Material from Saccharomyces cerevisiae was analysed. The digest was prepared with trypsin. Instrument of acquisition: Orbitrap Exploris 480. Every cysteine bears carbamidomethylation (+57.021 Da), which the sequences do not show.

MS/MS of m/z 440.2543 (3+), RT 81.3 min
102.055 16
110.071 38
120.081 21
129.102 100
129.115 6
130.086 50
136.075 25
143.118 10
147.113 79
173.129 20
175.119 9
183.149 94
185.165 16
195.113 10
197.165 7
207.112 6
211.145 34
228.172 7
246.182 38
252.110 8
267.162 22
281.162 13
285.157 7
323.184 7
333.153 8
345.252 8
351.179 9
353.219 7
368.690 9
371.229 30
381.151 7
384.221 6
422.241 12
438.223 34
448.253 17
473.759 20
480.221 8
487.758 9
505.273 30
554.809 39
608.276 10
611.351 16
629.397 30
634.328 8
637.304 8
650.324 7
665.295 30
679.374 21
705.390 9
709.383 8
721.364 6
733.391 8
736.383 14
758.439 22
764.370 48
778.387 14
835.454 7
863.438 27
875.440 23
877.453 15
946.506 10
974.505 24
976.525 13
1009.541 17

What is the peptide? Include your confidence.
PLVGGHEGAGVVVK
Conf.: very high, 99%

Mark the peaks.
y_1 at 147.113; y_2 at 246.182; y_3 at 345.252; y_3++ at 173.129; y_7 at 629.397; y_8 at 758.439; y_9++ at 448.253; y_11 at 1009.541; y_11++ at 505.273; y_12++ at 554.809; y_13++ at 611.351; b_2 at 211.145; b_6++ at 281.162; b_10 at 875.440; b_10++ at 438.223; b_11 at 974.505; b_11++ at 487.758; y_1-H2O at 129.102; y_1-NH3 at 130.086; y_2-H2O at 228.172; a_2 at 183.149; a_11 at 946.506; int GGH at 252.110; int GAGV at 285.157; int VGGH at 351.179; int GGHE at 381.151; imm. E at 102.055; imm. H at 110.071

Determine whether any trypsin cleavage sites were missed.
No.

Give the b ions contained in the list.
b2, b6, b10 and b11.